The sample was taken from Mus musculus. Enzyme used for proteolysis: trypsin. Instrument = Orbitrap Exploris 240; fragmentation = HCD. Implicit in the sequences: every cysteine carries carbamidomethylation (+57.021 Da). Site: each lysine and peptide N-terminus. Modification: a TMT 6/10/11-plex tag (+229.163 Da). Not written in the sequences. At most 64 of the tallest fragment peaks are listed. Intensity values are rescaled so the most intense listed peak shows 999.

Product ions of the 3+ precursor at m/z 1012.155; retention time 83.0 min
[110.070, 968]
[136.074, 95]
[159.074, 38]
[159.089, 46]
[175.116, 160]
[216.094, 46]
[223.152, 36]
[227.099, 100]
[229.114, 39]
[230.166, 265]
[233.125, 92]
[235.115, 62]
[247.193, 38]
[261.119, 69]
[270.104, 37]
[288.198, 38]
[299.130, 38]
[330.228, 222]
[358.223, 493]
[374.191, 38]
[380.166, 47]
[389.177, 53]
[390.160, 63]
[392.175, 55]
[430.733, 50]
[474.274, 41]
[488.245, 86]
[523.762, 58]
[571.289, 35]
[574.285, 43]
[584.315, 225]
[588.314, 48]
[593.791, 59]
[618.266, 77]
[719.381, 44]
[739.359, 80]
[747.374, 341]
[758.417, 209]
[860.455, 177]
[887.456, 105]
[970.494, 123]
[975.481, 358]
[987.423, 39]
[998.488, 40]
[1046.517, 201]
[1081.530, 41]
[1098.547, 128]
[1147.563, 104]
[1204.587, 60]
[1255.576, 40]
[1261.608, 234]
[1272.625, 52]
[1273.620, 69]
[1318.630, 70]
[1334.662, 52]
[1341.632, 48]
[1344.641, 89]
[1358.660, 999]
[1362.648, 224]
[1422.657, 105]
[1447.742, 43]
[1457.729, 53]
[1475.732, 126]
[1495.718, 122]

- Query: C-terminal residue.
  Arginine (R).

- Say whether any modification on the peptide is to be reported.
  Yep: oxidation on M17.

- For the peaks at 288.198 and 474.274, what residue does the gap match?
  The spacing comes out at 186.076. That corresponds to tryptophan (W), residue mass 186.079.

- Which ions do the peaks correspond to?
  y1 +R 175.12; y2 +L 288.20; y3 +W 474.27; y4 +N 588.31; y6 +GL 758.42; y7 +E 887.46; y11 1422.66; b1 +Q 358.22; b3 +PE 584.32; b4 +Y 747.37; b5 +L 860.46; b6 +D 975.48; b7 +A 1046.52; b8 +T 1147.56; b9 +G 1204.59; b10 +G 1261.61; b11 +T 1362.65; b12 +L 1475.73; y4-17 571.29; y8-64 970.49; y9-64 1098.55; y11-64 1358.66; y12-64 1495.72; b11-18 1344.64; b12-18 1457.73; a1 330.23; a4 719.38; a11 1334.66; a12 1447.74; int(TG) 159.07; int(TGG) 216.09; int(PE) 227.10; int(LD) 229.11; int(PY-28) 233.13; int(HP) 235.12; int(PY) 261.12; int(PYQ) 389.18; int(PEY) 390.16; int(YLD) 392.18; int(PEYLD) 618.27; immonium H 110.07; immonium Y 136.07; immonium W 159.09; cleaved tag 230.17

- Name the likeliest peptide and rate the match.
    QPEYLDATGGTLHPYQM[Oxidation]EGLNWLR: secure

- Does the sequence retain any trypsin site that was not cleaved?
  Count: 0.

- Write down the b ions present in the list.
  b1, b3, b4, b5, b6, b7, b8, b9, b10, b11 and b12.

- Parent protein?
  Chromodomain-helicase-DNA-binding protein 4 (Chd4, Q6PDQ2), residues 708 to 731.